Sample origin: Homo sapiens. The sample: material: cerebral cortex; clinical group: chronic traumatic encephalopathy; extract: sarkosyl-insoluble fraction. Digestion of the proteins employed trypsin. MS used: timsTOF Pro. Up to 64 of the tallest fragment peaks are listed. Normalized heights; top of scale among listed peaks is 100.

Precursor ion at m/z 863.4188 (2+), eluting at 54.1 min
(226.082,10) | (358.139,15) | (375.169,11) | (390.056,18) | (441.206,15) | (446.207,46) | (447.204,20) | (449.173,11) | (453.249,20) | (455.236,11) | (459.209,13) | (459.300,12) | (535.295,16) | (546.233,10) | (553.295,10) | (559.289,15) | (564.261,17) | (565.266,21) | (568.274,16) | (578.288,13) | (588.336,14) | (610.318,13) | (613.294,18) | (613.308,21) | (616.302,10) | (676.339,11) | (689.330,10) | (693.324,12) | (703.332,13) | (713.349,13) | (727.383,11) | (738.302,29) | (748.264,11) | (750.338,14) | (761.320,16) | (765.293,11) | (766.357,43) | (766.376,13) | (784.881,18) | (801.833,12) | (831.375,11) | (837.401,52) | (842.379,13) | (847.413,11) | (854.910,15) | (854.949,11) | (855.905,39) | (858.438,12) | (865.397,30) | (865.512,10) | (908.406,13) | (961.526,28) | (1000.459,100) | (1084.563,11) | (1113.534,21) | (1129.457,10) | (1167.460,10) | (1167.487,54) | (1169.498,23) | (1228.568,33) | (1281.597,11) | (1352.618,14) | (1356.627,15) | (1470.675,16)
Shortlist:
#1 AALNGADIYAGC(pam)C(pam)TLK (confident, 99%)
Modifications: propionamide on C12 and propionamide on C13; Elemental formula: C73H120N20O24S2; Mass error: +0.3 ppm; Matched intensity: 28%; Bonds covered: 8 of 15; Source protein: Heterogeneous nuclear ribonucleoprotein L-like (HNRNPLL, Q8WVV9); Location: 223-238; Species: Homo sapiens; Order not fixed by the main ion series: A1-L3, G5-A6, G11-C12, C13-K16
Peak labels:
535.295,y4
766.357,y6
837.401,y7
1000.459,y8
1113.534,y9
1228.568,y10
1356.627,y12
1470.675,y13
613.294,b7
1281.597,y11-H2O
854.910,precursor-NH3++